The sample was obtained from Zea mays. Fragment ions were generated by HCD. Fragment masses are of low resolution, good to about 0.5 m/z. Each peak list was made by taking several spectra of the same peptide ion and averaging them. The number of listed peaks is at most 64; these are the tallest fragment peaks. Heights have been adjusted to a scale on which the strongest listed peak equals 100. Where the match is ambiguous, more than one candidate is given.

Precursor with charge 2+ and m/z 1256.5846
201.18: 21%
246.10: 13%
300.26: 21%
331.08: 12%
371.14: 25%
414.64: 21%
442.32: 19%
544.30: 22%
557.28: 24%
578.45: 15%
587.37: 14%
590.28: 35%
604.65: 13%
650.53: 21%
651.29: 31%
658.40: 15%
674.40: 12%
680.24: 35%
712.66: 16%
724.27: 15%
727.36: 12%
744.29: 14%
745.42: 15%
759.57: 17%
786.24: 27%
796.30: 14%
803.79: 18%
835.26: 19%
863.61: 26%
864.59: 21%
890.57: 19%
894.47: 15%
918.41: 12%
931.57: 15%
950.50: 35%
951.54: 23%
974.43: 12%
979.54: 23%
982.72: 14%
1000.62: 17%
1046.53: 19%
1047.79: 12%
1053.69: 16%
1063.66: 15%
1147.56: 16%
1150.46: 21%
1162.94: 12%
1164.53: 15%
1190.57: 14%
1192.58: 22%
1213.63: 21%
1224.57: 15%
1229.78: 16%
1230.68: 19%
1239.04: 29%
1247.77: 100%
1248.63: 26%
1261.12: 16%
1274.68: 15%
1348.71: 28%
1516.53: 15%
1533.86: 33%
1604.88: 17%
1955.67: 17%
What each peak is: y5 = 590.28, y8 = 863.61, y9 = 950.50, y10 = 1063.66, y11 = 1150.46, y13 = 1348.71, y15 = 1533.86, y16 = 1604.88, b3 = 300.26, b4 = 371.14, b5 = 442.32, b6 = 557.28, b7 = 658.40, b8 = 745.42, b10 = 979.54, b12 = 1164.53, y10-NH3 = 1046.53, y12-NH3 = 1230.68, b8-H2O = 727.36, b9-H2O = 890.57, b12-NH3 = 1147.56, a2 = 201.18
Top candidate: PMAAADTSYAGQTPSLSSSVNQNSK
Confidence in the match: 0.99
Modifications: none | Intensity explained: 36%